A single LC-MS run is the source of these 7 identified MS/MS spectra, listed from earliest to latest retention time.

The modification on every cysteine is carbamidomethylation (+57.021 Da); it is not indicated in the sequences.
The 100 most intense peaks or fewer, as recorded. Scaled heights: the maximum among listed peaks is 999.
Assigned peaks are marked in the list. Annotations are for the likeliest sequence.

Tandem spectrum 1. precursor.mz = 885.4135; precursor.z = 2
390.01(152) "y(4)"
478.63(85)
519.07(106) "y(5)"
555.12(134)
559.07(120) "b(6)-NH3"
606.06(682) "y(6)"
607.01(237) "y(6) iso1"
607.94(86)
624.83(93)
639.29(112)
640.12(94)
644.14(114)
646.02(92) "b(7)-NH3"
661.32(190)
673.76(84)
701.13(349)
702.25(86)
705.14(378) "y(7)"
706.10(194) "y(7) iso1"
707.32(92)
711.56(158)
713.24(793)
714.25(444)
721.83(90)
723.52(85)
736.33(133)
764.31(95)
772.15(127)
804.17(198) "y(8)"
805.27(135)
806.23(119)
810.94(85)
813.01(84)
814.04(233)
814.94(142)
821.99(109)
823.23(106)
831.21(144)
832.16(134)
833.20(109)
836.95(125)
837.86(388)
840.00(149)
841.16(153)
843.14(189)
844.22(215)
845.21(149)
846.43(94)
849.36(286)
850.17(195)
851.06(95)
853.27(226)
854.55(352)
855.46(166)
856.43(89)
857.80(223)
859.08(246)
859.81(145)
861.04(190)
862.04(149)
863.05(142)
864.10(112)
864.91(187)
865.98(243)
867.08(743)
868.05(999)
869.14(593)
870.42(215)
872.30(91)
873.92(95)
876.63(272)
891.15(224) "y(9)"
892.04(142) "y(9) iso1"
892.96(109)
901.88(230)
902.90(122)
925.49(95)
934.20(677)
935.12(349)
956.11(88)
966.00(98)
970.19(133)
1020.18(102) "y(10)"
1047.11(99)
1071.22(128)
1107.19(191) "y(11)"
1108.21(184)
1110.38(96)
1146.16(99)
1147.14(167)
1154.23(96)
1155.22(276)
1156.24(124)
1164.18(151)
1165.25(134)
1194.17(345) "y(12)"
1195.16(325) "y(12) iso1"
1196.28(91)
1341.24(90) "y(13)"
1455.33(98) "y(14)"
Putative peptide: AATANFSSESVVSEGGEK, 99%
Formula: C73H116N20O31; Theoretical neutral mass: 1768.8115 Da; Share of listed intensity explained: 19%; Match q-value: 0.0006; Measured neutral mass: 1768.812 Da

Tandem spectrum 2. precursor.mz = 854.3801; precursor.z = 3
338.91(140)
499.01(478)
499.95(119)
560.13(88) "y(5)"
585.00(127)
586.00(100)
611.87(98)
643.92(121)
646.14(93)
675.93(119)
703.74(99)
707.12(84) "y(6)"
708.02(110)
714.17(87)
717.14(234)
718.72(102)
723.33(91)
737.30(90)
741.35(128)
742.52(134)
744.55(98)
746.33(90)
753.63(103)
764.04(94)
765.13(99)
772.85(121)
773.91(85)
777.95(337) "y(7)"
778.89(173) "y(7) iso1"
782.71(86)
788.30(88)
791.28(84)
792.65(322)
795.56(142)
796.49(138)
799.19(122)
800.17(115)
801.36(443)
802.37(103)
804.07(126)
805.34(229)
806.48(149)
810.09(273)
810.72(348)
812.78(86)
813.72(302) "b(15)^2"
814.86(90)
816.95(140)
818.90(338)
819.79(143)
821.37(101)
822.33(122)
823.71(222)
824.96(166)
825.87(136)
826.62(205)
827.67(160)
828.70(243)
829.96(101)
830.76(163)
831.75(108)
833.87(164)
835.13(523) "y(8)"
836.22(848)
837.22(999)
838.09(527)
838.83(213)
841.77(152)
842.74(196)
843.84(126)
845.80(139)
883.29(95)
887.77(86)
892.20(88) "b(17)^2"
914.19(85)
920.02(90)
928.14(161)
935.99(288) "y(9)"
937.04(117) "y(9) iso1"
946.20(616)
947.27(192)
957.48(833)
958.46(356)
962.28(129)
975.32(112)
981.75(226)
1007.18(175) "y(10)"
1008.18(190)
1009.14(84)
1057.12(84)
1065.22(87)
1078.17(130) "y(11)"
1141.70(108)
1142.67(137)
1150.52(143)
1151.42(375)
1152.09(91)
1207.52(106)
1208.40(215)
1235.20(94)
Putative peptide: VKDQGSCGACWSFAATGAM[Oxidation]EGINK, 90%
Formula: C106H165N31O37S3; Theoretical neutral mass: 2560.1145 Da; Share of listed intensity explained: 12%; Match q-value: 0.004; Measured neutral mass: 2560.118 Da

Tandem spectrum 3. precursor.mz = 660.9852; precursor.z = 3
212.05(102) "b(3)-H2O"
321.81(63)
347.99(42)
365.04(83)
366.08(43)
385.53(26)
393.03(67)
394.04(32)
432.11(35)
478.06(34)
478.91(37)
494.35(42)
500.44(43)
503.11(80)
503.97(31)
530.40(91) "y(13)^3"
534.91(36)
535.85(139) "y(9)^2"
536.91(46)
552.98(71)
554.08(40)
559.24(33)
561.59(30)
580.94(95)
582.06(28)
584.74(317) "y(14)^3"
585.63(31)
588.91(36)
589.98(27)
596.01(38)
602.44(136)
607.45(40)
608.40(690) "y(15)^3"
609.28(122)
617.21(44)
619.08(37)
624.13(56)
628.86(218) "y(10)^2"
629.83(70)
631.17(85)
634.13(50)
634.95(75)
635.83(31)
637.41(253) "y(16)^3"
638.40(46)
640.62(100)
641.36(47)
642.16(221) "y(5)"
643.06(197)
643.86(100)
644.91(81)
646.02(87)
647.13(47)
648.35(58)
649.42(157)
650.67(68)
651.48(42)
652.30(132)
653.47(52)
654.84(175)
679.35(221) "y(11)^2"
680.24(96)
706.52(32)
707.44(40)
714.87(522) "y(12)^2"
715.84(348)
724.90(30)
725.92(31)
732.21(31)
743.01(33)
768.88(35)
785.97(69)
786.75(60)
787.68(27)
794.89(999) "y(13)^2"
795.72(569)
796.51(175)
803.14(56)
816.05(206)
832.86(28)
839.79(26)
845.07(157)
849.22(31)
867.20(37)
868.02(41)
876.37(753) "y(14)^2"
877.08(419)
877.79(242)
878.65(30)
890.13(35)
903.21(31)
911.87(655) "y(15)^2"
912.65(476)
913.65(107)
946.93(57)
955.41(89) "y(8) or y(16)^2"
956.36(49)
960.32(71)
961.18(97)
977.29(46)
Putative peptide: ASAYCATWDANKPLAWR, 99%
Formula: C89H129N25O25S; Theoretical neutral mass: 1979.9312 Da; Share of listed intensity explained: 43%; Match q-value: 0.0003; Measured neutral mass: 1979.934 Da

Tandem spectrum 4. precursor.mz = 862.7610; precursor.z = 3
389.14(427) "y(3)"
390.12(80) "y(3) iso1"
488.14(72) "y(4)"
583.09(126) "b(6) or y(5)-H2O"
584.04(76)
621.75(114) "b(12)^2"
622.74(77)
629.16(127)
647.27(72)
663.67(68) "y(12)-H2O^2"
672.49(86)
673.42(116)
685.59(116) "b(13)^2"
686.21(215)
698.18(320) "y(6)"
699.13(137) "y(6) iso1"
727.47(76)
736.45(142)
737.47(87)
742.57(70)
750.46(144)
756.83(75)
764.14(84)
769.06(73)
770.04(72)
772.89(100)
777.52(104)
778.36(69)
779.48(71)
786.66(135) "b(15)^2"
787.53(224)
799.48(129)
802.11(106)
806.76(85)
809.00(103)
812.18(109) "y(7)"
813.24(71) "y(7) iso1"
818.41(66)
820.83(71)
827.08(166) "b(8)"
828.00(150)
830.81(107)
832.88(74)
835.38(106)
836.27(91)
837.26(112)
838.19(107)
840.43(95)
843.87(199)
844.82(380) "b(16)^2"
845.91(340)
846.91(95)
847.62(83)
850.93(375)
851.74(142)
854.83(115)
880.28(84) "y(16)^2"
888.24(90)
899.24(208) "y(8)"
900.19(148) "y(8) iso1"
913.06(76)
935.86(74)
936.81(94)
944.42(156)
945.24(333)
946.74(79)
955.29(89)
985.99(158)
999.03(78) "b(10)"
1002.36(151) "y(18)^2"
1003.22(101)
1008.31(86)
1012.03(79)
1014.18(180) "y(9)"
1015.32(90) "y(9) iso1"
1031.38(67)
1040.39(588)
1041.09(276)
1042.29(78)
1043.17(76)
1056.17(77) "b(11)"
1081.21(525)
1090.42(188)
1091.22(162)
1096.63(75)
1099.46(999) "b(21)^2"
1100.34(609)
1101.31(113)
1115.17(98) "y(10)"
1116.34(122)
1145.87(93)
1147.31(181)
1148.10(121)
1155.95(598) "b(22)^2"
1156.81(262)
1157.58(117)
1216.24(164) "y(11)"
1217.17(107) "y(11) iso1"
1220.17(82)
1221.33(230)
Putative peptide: GHGM[Oxidation]LAPFTAGWQTTDSNPLVIEK, 99%
Formula: C115H176N30O36S; Theoretical neutral mass: 2585.2584 Da; Share of listed intensity explained: 34%; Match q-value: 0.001; Measured neutral mass: 2585.261 Da

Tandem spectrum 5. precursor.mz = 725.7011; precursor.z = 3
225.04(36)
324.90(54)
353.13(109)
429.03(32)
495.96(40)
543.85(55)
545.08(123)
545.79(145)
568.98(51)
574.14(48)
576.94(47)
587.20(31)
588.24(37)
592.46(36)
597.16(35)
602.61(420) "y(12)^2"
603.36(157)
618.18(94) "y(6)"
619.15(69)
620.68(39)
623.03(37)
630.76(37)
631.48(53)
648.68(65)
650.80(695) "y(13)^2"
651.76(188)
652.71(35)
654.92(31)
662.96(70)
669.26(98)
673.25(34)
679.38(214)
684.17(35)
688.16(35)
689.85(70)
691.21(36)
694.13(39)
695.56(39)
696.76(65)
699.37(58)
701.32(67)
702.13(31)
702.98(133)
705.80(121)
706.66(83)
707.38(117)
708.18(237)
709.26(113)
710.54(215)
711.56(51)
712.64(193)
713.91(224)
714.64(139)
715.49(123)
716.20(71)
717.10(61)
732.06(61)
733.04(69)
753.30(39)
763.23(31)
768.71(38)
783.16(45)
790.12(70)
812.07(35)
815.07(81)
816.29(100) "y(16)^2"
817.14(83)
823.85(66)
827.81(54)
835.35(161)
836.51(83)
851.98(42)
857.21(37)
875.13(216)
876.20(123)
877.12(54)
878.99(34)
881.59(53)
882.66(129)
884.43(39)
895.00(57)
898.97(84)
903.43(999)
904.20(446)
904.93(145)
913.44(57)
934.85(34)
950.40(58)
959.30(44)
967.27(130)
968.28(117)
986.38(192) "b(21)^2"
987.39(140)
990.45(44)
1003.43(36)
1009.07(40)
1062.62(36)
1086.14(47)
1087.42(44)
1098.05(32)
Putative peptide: GLGGSGDPAYPGGPLFNPLGFGK, 99%
Formula: C101H147N25O29; Theoretical neutral mass: 2174.0797 Da; Share of listed intensity explained: 15%; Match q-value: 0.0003; Measured neutral mass: 2174.081 Da

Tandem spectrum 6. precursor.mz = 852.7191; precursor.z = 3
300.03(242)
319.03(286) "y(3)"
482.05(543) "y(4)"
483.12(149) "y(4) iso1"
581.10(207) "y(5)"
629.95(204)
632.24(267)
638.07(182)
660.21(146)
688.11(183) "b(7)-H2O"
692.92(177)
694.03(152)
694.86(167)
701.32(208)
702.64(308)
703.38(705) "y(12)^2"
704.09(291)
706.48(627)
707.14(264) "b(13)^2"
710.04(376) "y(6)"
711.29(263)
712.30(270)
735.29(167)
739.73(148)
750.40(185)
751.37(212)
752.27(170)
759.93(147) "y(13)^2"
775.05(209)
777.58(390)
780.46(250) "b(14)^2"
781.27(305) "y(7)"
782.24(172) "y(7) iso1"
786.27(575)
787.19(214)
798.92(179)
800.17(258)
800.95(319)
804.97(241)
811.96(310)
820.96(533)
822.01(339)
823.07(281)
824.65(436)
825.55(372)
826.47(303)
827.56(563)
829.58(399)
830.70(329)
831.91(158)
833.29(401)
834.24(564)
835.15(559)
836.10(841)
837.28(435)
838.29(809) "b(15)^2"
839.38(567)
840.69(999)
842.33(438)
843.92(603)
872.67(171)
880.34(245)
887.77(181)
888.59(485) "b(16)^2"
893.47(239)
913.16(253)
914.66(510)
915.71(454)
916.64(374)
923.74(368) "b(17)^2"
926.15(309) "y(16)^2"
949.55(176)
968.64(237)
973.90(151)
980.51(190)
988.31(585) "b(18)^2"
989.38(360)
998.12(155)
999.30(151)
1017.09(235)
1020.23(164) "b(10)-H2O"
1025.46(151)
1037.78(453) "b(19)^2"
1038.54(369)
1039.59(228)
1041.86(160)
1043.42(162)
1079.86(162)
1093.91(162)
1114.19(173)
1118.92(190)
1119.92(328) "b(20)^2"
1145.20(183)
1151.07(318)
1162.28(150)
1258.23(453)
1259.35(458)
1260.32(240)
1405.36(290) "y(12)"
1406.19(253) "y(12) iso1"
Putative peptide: AAFDTSLDCGINFFDTAEVYGSR, 90%
Formula: C112H162N28O39S; Theoretical neutral mass: 2555.1275 Da; Share of listed intensity explained: 24%; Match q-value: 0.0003; Measured neutral mass: 2555.135 Da

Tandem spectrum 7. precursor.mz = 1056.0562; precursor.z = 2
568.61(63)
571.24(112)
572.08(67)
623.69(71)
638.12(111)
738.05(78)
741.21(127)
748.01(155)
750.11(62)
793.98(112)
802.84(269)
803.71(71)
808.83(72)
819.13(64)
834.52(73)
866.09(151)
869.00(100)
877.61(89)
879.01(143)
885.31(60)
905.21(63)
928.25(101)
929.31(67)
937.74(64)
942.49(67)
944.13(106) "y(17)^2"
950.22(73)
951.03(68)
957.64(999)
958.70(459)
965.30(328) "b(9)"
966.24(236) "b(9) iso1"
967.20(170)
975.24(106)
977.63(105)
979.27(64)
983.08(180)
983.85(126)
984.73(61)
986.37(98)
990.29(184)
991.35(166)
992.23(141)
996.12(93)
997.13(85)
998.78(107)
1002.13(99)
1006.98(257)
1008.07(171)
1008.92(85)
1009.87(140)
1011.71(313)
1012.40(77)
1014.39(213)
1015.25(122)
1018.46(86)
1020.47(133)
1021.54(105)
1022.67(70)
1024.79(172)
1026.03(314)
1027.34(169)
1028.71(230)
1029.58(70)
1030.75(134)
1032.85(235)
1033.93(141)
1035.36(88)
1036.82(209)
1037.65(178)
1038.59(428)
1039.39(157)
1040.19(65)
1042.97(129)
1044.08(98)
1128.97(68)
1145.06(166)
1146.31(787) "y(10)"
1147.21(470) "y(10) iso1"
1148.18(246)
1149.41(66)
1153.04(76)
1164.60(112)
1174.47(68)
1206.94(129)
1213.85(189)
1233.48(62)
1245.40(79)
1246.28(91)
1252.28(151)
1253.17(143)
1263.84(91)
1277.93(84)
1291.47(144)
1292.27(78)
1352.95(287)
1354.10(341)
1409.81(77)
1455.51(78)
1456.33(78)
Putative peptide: [Gln->pyro-Glu]-QIGITCPIVPGIMPINNYK, 85%
Formula: C96H155N23O26S2; Theoretical neutral mass: 2110.0955 Da; Share of listed intensity explained: 13%; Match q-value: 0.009; Measured neutral mass: 2110.098 Da

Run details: The protease here was trypsin. Fragmentation by CID. Fragment m/z values are accurate only to about 0.5.